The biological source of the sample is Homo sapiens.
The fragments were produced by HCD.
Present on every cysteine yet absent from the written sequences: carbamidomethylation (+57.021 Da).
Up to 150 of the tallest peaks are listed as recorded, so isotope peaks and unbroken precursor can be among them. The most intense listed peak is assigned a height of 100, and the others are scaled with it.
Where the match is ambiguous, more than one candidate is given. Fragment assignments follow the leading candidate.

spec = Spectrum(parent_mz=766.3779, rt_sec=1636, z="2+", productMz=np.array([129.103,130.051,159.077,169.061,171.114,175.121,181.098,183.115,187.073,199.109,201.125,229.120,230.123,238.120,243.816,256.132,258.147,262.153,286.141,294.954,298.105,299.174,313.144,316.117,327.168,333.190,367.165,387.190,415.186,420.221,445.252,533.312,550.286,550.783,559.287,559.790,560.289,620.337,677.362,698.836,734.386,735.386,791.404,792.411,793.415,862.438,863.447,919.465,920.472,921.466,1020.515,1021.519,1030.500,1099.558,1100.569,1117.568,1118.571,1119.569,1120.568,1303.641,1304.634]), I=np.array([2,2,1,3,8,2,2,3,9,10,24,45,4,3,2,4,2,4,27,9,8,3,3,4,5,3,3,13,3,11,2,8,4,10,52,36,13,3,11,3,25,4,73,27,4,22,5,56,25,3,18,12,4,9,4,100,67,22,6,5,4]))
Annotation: 159.077 (int. TG) | 169.061 (int. EG-H2O) | 171.114 (int. PT-CO) | 175.121 (y1) | 181.098 (int. PT-H2O) | 187.073 (int. EG) | 199.109 (int. PT) | 201.125 (a2) | 229.120 (b2) | 230.123 (b2 13C) | 238.120 (int. PTG-H2O) | 256.132 (int. PTG) | 258.147 (a3) | 262.153 (y2) | 286.141 (b3) | 298.105 (int. EGE-H2O) | 316.117 (int. EGE) | 327.168 (int. PTGA) | 333.190 (y3) | 387.190 (a4) | 415.186 (b4) | 420.221 (y4) | 533.312 (y5) | 550.286 (y13-H2O++) | 559.287 (y13++) | 559.790 (y13++ 13C) | 560.289 (y13++ 13C2) | 620.337 (y6) | 677.362 (y7) | 734.386 (y8) | 735.386 (y8 13C) | 791.404 (y9) | 792.411 (y9 13C) | 793.415 (y9 13C2) | 862.438 (y10) | 863.447 (y10 13C) | 919.465 (y11) | 920.472 (y11 13C) | 1020.515 (y12) | 1021.519 (y12 13C) | 1099.558 (y13-H2O) | 1100.569 (y13-H2O 13C) | 1117.568 (y13) | 1118.571 (y13 13C) | 1119.569 (y13 13C2) | 1120.568 (y13 13C3) | 1303.641 (y15) | 1304.634 (y15 13C)
Possible identities: {"VEGEPTGAGGGSLSASR": "secure"}
Mods: none
Monoisotopic mass: 1530.7274 Da
Cleavages seen: 15 of 16
Protein: PDZ domain-containing protein GIPC2 (GIPC2, Q8TF65)
Location: 20-36
Neutral mass: 1530.741 Da